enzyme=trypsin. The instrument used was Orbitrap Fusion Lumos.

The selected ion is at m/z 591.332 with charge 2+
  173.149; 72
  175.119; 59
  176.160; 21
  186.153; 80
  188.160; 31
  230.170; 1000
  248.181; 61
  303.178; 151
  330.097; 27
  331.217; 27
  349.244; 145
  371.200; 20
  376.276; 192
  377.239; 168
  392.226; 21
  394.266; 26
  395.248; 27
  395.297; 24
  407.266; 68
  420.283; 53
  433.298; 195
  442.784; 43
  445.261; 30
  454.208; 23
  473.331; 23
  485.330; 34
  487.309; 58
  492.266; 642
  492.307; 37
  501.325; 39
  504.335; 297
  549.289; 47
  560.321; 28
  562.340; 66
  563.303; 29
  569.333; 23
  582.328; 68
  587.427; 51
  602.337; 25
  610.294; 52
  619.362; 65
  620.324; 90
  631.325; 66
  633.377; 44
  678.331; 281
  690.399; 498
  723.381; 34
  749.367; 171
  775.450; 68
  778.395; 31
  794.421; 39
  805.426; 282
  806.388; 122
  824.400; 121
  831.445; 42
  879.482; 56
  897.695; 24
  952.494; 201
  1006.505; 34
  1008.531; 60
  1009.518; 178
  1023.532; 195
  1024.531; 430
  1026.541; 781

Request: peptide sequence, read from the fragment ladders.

Precursor m/z 591.332, charge 2+, neutral mass 1180.649 Da.

y ladder, starting at 19.018 for water plus a proton, read from the C-terminus:
y1 376.276: +357.258 = K(+229.16)
y2 433.298: +57.022 = G
y3 562.340: +129.042 = E
y4 633.377: +71.037 = A
y5 690.399: +57.022 = G
y6 805.426: +115.027 = D
Step from the final y ion to the whole peptide (MH+): 376.23 = F with the terminal +229.16

We read the b series from the N-terminus, starting from a proton (1.007):
b1 377.239: +376.232 = F with the terminal +229.16
b2 492.266: +115.027 = D
b3 549.289: +57.023 = G
b4 620.324: +71.035 = A
b5 749.367: +129.043 = E
b6 806.388: +57.021 = G
Gap from the last b ion to MH+ - H2O: 357.26 = K(+229.16)

The peptide in the match is (+229.16)-FDGAEGK(+229.16), at 1180.649 Da by calculation.

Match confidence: very strong, 99%
Explained peaks: 230.170 -> whole tag, 349.244 -> a1, 376.276 -> y1, 377.239 -> b1, 433.298 -> y2, 492.266 -> b2, 549.289 -> b3, 562.340 -> y3, 582.328 -> prec-H2O++, 620.324 -> b4, 633.377 -> y4, 690.399 -> y5, 749.367 -> b5, 778.395 -> a6, 805.426 -> y6, 806.388 -> b6